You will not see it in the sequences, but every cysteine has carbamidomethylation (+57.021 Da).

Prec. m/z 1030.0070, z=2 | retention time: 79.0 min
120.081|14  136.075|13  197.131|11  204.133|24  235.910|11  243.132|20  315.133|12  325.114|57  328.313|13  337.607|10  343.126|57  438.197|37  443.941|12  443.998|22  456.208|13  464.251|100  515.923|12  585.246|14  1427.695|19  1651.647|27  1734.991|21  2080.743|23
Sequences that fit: {"SN[Ammonia-loss]GTLELQLFTSGTYPYGK": 0.35, "none of these": 0.65}
Matched peaks: imm F at 120.081; imm Y at 136.075; y2 at 204.133; internal LE at 243.132; b4-H2O at 325.114; b4 at 343.126; b5-H2O at 438.197; b5 at 456.208; y4 at 464.251; b6 at 585.246

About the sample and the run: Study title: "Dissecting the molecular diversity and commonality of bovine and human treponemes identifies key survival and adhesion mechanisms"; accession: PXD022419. Sample conditions: material: cell pellet. Protease: trypsin. The mass spectrometer was Q Exactive.